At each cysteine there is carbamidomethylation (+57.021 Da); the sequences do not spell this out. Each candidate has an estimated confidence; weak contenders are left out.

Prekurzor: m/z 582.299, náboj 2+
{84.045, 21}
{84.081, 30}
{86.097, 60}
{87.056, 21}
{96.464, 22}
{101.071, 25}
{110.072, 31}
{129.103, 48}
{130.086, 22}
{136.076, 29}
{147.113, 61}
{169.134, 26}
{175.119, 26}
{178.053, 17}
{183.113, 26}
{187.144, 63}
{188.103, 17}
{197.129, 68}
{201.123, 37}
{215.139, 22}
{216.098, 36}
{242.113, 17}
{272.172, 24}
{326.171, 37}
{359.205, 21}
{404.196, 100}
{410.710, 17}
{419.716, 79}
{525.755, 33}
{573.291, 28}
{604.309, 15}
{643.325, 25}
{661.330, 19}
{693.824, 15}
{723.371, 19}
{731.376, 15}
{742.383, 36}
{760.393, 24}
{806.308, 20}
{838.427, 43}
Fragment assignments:
immonium E-18	84.05
immonium K-17	84.08
immonium L/I	86.10
immonium H	110.07
y1-18	129.10
y1-17	130.09
y1	147.11
a2	169.13
internal-TV-18	183.11
b2	197.13
internal-TV	201.12
b3	326.17
y3	404.20
y7-18^2	410.71
y7^2	419.72
precursor-18^2	573.29
y5	604.31
b6-18	643.33
b6	661.33
b7-18	742.38
b7	760.39
y7	838.43
Candidate: [Delta:H(2)C(2)]-LGEPHTVPCK
Chance of being right: 75%
Other possibilities: n/a

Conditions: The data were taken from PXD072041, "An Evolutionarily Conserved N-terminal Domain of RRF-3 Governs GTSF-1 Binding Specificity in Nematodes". The study's record names Caenorhabditis briggsae and Pristionchus pacificus. Conditions of this sample: material: whole animals (gravid adults); genotype: wild type; treatment: IgG control (rabbit IgG); time: adult; extract: immunoprecipitation. The proteins had been digested by trypsin. Acquisition: HCD on Q Exactive Plus.